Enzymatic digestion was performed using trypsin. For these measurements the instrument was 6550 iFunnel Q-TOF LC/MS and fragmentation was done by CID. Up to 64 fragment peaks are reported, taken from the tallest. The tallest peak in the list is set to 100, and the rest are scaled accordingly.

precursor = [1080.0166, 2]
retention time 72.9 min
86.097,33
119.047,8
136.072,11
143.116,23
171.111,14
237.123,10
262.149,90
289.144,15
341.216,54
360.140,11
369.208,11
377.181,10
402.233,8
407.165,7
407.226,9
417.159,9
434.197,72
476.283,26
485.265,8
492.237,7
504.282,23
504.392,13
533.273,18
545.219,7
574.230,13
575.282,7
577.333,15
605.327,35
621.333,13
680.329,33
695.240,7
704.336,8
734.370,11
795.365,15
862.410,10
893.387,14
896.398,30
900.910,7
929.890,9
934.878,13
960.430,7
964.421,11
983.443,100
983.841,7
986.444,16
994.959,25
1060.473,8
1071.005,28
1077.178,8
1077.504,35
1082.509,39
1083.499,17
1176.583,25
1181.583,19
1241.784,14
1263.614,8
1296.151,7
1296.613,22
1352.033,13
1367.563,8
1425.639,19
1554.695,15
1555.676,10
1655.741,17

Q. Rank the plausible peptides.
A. GILGYTEEDVVSTDFVGDSR
Assignment confidence: secure

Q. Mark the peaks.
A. imm(L/I) (86.097); a2 (143.116); b2 (171.111); y2 (262.149); b4 (341.216); internal-TEE (360.140); y3 (377.181); y4 (434.197); a5 (476.283); b5 (504.282); y5 (533.273); a6 (577.333); b6 (605.327); y6 (680.329); y13-H2O++ (704.336); b7 (734.370); y7 (795.365); y8 (896.398); y16-H2O++ (900.910); y17-NH3++ (929.890); b9-H2O (960.430); y9 (983.443); y18-NH3++ (986.444); y18++ (994.959); prec-H2O++ (1071.005); b10 (1077.504); y10 (1082.509); b11 (1176.583); y11 (1181.583); b12 (1263.614); y12 (1296.613); y13 (1425.639); y14 (1554.695); y15 (1655.741)

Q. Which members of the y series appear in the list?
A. y2, y3, y4, y5, y6, y7, y8, y9, y10, y11, y12, y13, y14, y15 and y18.